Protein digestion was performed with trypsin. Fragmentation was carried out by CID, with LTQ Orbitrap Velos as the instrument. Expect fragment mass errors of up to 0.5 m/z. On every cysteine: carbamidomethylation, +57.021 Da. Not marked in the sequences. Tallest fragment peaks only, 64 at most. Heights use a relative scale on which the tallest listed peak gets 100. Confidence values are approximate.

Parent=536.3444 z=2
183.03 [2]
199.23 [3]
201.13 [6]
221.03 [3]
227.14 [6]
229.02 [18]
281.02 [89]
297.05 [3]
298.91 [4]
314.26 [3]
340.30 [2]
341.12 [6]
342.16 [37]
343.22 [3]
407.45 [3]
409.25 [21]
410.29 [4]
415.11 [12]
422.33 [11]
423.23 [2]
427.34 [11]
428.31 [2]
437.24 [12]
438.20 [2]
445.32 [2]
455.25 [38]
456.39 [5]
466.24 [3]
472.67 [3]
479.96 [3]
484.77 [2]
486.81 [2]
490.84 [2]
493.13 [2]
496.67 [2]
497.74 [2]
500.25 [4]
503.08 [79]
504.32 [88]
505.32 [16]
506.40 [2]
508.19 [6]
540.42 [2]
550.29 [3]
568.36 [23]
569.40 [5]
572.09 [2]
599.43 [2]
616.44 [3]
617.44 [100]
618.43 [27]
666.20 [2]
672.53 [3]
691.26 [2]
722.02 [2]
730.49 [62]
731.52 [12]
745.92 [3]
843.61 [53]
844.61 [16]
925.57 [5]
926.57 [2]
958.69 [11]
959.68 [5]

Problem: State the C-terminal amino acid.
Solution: The residue is lysine (K).

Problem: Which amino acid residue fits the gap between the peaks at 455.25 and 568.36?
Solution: The spacing of 113.11 matches leucine or isoleucine (L/I), whose residue mass is 113.08.

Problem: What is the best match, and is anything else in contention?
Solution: IDLLIPFIK
Estimated confidence: confident, 99%

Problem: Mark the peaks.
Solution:
a2: 201.13
b2: 229.02
a3: 314.26
b3: 342.16
y7++: 422.33
a4: 427.34
b4-H2O: 437.24
b4-H2O isotope: 438.20
b4: 455.25
b4 isotope: 456.39
y4: 504.32
y4 isotope: 505.32
a5: 540.42
b5-H2O: 550.29
b5: 568.36
b5 isotope: 569.40
y5-H2O: 599.43
y5: 617.44
y5 isotope: 618.43
y6: 730.49
y6 isotope: 731.52
y7: 843.61
y7 isotope: 844.61
b8: 925.57
b8 isotope: 926.57
y8: 958.69
y8 isotope: 959.68

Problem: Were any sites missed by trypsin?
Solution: No site was missed.

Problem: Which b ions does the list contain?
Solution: b2, b3, b4, b5 and b8.